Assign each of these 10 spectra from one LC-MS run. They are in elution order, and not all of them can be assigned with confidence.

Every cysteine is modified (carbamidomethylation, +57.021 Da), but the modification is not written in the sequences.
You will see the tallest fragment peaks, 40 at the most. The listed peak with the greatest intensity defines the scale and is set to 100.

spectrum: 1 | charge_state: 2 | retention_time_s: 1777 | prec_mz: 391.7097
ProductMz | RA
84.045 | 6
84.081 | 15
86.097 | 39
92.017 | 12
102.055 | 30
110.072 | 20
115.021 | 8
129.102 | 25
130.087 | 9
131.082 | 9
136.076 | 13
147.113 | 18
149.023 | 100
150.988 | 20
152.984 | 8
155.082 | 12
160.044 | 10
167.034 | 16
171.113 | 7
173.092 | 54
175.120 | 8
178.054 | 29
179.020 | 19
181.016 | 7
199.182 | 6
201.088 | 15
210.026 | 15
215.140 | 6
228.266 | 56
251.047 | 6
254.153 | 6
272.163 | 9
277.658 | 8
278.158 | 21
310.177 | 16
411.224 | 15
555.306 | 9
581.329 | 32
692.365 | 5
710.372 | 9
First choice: AEGLTYK selected as M+1 - 99%
PTMs: none
Elemental formula: C35H56N8O12
Neutral mass: 781.405 Da (M+1 peak)
Explained peaks:
147.113 y(1)
310.177 y(2)
411.224 y(3)
581.329 y(5)
710.372 y(6)
201.088 b(2)
129.102 y(1)-H2O
130.087 y(1)-NH3
692.365 y(6)-H2O
173.092 a(2)
272.163 int. GLT
84.045 immonium E-H2O
84.081 immonium K-NH3
86.097 immonium L/I
102.055 immonium E
136.076 immonium Y

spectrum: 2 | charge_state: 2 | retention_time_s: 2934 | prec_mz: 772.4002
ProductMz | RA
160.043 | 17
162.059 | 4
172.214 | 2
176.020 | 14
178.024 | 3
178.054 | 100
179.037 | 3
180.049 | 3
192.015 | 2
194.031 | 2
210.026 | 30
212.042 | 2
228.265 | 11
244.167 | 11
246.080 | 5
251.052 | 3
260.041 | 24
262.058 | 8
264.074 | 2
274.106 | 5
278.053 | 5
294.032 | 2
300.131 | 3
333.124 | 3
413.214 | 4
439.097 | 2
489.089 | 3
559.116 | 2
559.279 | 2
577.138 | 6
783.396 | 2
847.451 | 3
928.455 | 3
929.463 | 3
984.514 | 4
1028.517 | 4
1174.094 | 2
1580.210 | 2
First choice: TACILHSSGTTGLPK selected as M+1 - 85%
PTMs: only the fixed ones
Elemental formula: C65H111N19O22S
Protein: Luciferin 4-monooxygenase (DBV15_01009, A0A4S2JAD0)
Neutral mass: 1542.786 Da (M+1 peak)
Explained peaks:
244.167 y(2)
847.451 y(9)
984.514 y(10)
333.124 b(3)

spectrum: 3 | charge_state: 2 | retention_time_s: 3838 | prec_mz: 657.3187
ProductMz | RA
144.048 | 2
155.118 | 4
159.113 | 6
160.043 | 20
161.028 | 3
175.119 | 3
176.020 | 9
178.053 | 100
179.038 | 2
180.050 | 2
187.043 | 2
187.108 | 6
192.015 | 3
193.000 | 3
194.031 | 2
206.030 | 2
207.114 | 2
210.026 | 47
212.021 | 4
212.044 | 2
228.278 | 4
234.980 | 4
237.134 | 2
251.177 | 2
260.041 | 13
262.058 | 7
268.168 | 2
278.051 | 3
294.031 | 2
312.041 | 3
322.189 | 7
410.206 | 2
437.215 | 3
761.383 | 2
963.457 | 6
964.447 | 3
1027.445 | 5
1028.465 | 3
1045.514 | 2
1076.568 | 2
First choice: VSVSDM[Oxidation]QIDFR selected as M+1 - 70%
Neutral mass: 1312.623 Da (M+1 peak)
Explained peaks:
175.119 y(1)
322.189 y(2)
437.215 y(3)
1027.445 y(8)
187.108 b(2)
963.457 y(8)-CH4SO
268.168 b(3)-H2O
159.113 a(2)

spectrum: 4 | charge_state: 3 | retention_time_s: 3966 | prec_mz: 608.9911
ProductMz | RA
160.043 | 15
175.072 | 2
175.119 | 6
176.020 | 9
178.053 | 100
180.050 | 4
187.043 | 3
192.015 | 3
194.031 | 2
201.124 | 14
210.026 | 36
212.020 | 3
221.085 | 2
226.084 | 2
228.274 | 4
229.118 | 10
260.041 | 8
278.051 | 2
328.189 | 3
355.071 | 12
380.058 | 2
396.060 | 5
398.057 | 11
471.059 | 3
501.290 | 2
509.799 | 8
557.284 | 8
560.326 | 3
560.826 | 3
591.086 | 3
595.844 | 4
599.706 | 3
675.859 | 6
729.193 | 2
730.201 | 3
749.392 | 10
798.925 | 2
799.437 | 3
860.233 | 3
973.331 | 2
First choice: N[Deamidated]IVFCATPPVHGSLRR - 90%
PTMs: deamidation on N1
Elemental formula: C80H129N25O22S
Protein: Sorbitol dehydrogenase (DBV15_08354, A0A4S2K688)
Neutral mass: 1823.951 Da
Explained peaks:
175.119 y(1)
509.799 y(9) 2+
560.326 y(10) 2+
595.844 y(11) 2+
675.859 y(12) 2+
749.392 y(13) 2+
798.925 y(14) 2+
229.118 b(2)
328.189 b(3)
501.290 y(9)-NH3 2+
201.124 a(2)
560.826 y(10) 2+ isotope

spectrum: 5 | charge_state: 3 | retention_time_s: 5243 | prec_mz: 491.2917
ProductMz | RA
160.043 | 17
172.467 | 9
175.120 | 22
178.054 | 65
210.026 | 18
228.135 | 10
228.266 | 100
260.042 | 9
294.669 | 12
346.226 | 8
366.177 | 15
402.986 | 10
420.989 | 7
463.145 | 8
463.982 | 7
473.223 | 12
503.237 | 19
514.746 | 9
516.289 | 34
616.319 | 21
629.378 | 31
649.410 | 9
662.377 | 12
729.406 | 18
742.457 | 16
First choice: DLHHLLILNLNR selected as M+1 - 99%
PTMs: none
Elemental formula: C66H111N21O17
Neutral mass: 1470.853 Da (M+1 peak)
Explained peaks:
175.120 y(1)
516.289 y(4)
629.378 y(5)
742.457 y(6)
366.177 b(3)
503.237 b(4)
616.319 b(5)
729.406 b(6)

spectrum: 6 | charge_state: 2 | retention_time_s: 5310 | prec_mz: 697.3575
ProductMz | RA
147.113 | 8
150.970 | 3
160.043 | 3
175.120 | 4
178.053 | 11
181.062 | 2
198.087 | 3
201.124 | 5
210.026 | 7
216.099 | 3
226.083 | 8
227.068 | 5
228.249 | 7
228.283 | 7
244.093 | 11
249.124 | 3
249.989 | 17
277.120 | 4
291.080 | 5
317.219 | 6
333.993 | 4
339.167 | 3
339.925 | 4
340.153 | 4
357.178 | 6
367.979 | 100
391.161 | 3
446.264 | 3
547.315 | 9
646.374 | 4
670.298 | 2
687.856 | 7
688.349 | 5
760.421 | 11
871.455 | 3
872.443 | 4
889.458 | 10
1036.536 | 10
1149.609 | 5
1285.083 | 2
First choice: QDLFENVTEGLK selected as M+1 - 99%
PTMs: none
Elemental formula: C61H97N15O22
Neutral mass: 1392.700 Da (M+1 peak)
Explained peaks:
147.113 y(1)
317.219 y(3)
446.264 y(4)
547.315 y(5)
646.374 y(6)
760.421 y(7)
889.458 y(8)
1036.536 y(9)
1149.609 y(10)
244.093 b(2)
357.178 b(3)
871.455 y(8)-H2O
872.443 y(8)-NH3
226.083 b(2)-H2O
227.068 b(2)-NH3
339.167 b(3)-H2O
340.153 b(3)-NH3
216.099 a(2)
687.856 precursor-H2O 2+
688.349 precursor-NH3 2+
391.161 int. FEN

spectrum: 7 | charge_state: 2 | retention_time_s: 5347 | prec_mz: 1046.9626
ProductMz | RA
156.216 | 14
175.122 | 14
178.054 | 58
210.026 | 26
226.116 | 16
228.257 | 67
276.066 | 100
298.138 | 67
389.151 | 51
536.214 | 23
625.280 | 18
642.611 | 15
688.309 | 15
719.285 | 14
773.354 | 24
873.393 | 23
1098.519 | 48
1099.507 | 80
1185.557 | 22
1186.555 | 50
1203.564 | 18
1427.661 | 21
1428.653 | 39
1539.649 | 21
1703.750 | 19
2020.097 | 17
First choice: DCIFQN[Deamidated]QSPQTFEDSFK selected as M+1 - 35% / DCIFQNQSPQTFEDSFK selected as M+2 - 35% / DCIFQNQ[Deamidated]SPQTFEDSFK selected as M+1 - 10%
The extra dalton could be deamidation or an isotope peak.
Neutral mass: 2091.911 Da (M+1 peak)
Explained peaks, assuming the first:
625.280 y(5)
873.393 y(7)
1098.519 y(9)
1185.557 y(10)
1428.653 y(12)
1703.750 y(14)
276.066 b(2)
389.151 b(3)
536.214 b(4)
1539.649 y(13)-NH3
1186.555 y(10) isotope

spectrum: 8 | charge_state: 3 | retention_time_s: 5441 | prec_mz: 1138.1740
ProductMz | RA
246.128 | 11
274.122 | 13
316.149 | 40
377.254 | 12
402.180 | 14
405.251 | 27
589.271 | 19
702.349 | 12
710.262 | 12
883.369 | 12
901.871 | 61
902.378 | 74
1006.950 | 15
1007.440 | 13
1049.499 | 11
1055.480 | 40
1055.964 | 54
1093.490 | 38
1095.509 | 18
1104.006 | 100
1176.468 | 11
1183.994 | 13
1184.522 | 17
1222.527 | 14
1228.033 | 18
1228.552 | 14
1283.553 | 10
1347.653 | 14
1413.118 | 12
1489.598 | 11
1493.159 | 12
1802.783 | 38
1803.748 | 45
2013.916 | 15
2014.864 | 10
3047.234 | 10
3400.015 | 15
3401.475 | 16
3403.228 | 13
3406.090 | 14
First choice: SDIICLQQSCPPPIPGCHEEPISGFCCPR selected as M+1 - 85%
PTMs: only the fixed ones
Elemental formula: C143H223N41O46S5
Neutral mass: 3411.500 Da (M+1 peak)
Explained peaks:
883.369 y(7)
1093.490 y(9)
1222.527 y(10)
901.871 y(15) 2+
1006.950 y(17) 2+
1055.480 y(18) 2+
1104.006 y(19) 2+
1183.994 y(20) 2+
316.149 b(3)
589.271 b(5)
702.349 b(6)
1095.509 b(19) 2+
246.128 int. IC-CO
274.122 int. IC
402.180 int. CLQ
405.251 int. PPPI
710.262 int. PGCHEE
902.378 y(15) 2+ isotope

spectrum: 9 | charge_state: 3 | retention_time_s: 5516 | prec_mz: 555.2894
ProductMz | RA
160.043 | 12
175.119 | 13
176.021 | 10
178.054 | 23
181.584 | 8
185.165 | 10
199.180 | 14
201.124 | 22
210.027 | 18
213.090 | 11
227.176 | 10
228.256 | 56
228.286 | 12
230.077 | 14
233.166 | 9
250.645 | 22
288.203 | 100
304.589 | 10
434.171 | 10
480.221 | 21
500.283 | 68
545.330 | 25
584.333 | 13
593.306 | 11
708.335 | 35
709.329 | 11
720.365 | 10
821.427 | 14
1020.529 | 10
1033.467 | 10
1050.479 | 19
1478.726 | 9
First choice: NDLHIDINDIPDLR selected as M+1 - 99%
PTMs: none
Elemental formula: C71H115N21O25
Neutral mass: 1662.846 Da (M+1 peak)
Explained peaks:
175.119 y(1)
288.203 y(2)
500.283 y(4)
250.645 y(4) 2+
230.077 b(2)
480.221 b(4)
593.306 b(5)
708.335 b(6)
821.427 b(7)
1050.479 b(9)
1033.467 b(9)-NH3

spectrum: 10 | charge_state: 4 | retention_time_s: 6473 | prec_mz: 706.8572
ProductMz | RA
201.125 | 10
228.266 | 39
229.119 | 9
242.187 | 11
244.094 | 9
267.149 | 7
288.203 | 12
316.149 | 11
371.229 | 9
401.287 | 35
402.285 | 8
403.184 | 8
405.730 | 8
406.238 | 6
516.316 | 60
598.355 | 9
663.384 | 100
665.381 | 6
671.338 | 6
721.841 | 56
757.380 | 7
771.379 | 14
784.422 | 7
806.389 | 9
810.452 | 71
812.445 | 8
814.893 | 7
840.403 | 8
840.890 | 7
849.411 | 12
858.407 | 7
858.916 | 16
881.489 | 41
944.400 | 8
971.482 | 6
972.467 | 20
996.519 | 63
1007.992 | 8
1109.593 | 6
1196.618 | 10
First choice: unassigned
Neutral mass: 2823.400 Da

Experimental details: In terms of species, the sample is from Temnothorax nylanderi. The study asks how the cestode Anomotaenia brevis changes its ant intermediate host Temnothorax nylanderi, which lives longer and changes behaviour and colour when infected. Haemolymph proteomes of infected ants and uninfected ants were compared to find parasite-secreted proteins and shifts in host proteins. The digest was prepared with trypsin. Acquisition details: instrument Q Exactive HF, fragmentation HCD.